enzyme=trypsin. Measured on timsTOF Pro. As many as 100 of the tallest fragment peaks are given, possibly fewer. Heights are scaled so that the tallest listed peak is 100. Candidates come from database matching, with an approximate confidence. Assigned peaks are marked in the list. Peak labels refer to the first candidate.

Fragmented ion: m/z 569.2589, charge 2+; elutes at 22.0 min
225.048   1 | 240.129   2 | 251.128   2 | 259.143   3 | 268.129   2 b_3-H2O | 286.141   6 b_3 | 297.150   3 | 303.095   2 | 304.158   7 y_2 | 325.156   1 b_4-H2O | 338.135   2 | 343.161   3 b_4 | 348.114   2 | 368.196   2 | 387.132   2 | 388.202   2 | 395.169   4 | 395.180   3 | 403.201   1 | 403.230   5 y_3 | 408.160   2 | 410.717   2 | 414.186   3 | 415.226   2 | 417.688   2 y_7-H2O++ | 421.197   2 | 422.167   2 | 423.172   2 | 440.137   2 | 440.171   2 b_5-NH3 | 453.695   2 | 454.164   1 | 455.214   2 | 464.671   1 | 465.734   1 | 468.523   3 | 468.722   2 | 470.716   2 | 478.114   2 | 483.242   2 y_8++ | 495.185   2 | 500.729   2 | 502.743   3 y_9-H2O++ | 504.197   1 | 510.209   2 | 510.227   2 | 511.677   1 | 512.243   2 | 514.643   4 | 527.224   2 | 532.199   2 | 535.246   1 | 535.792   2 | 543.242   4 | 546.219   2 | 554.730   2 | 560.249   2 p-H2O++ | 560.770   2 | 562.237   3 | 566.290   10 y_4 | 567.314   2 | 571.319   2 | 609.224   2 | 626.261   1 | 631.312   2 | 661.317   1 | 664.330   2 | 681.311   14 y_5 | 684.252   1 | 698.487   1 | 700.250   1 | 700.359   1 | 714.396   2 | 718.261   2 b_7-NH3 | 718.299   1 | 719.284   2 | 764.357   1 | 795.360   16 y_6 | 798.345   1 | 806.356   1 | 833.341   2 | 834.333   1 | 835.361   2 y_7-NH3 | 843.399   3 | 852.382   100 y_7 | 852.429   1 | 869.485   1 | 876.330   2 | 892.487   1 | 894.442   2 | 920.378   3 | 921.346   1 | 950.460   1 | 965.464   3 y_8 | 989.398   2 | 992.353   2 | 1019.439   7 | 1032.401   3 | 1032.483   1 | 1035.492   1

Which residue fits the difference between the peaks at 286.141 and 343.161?
The difference is 57.020, which corresponds to glycine (G), residue mass 57.021.

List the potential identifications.
* DGLGNDYVER	0.99

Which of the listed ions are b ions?
b3 and b4.

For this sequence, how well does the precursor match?
The calculated m/z is 569.2622, so the error is -5.8 ppm.

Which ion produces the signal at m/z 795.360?
m/z 795.360: y_6, the last 6 residues (NDYVER), charge 1+.